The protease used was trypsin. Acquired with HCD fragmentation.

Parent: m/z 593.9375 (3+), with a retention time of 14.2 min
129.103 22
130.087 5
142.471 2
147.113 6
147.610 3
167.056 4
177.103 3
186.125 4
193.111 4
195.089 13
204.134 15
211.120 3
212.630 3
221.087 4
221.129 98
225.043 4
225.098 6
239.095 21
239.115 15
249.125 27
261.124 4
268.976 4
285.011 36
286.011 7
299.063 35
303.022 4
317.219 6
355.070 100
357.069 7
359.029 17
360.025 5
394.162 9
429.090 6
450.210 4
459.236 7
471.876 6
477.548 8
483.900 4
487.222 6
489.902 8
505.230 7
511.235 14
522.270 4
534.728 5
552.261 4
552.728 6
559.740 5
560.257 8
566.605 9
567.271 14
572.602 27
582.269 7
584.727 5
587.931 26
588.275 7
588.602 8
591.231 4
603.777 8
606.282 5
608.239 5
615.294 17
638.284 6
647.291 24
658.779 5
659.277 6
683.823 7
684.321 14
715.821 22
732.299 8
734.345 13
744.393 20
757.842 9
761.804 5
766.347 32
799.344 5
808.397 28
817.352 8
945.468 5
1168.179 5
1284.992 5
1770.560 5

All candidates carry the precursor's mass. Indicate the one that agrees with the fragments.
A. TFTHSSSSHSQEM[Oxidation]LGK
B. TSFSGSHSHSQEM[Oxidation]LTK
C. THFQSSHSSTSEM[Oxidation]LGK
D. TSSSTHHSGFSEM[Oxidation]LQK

Chosen: A (TFTHSSSSHSQEM[Oxidation]LGK). Matching the b and y ions to the spectrum gives 13 for A, 2 for B, 7 for C and 2 for D.

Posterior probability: 99%
Assignments:
mz,ion
129.10,y1-H2O
130.09,y1-NH3
147.11,y1
186.13,y2-H2O
204.13,y2
221.13,a2
249.13,b2
317.22,y3
477.55,y13 3+
511.24,y14 3+
560.26,y10 2+
572.60,prec-CH4SO 3+
587.93,prec-H2O 3+
603.78,y11 2+
615.29,y12-CH4SO 2+
638.28,y12-H2O 2+
647.29,y12 2+
658.78,b12 2+
659.28,b12 2+ iso1
683.82,y13-CH4SO 2+
715.82,y13 2+
732.30,b13 2+
734.35,y14-CH4SO 2+
744.39,y7-CH4SO
757.84,y14-NH3 2+
766.35,y14 2+
808.40,y7
817.35,b15 2+